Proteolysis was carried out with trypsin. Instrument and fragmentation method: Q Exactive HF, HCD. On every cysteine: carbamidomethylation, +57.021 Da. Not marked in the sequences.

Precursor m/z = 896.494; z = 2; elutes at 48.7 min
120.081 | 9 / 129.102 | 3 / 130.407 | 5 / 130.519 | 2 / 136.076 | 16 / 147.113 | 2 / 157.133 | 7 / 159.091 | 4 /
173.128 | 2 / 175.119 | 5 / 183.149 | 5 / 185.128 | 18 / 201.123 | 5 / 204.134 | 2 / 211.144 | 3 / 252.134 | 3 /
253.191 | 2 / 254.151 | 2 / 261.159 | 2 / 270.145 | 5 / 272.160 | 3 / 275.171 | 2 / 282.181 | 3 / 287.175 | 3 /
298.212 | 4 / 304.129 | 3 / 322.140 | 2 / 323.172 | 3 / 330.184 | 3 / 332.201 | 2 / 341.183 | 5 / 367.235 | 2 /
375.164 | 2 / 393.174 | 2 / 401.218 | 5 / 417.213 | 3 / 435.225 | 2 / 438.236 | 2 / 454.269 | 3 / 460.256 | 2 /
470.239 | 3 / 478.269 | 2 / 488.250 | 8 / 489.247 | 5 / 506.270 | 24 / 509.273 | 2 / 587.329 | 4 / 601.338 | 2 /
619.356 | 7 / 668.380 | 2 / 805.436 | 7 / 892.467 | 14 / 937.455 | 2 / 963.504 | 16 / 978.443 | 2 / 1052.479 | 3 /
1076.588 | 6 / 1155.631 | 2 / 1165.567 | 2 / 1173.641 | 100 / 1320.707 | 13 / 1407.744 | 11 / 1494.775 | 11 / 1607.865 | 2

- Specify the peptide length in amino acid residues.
  It contains 16 residues.

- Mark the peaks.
  120.081 immonium F, 136.076 immonium Y, 157.133 a2, 159.091 immonium W, 173.128 int. LS-CO, 175.119 y1, 183.149 int. PI-CO, 185.128 b2, 201.123 int. LS, 211.144 int. PI, 254.151 int. ALS-H2O, 272.160 int. ALS, 282.181 int. PIA, 298.212 b3, 304.129 int. SSF-H2O, 322.140 int. SSF, 367.235 b4-H2O, 435.225 int. LSSF, 454.269 b5-H2O, 489.247 y4-NH3, 506.270 y4, 587.329 y10++, 601.338 b6-H2O, 668.380 int. PIASWL, 805.436 y6, 892.467 y7, 963.504 y8, 1076.588 y9, 1155.631 b11-H2O, 1173.641 b11, 1320.707 y11, 1407.744 y12, 1494.775 y13, 1607.865 y14

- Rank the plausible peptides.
  1. IALSSFPIASWLPAYR	secure, 99%

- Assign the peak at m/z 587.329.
  It is y10++ at m/z 587.329: the last 10 residues (PIASWLPAYR), charge 2+.

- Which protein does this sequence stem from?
  Solute carrier family 26 member 3 (SLC26A3, A0A4X1V0U0), residues 53 to 68; number of other genes with the same peptide: 2.

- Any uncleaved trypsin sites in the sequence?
  No.

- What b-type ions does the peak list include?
  b2, b3 and b11.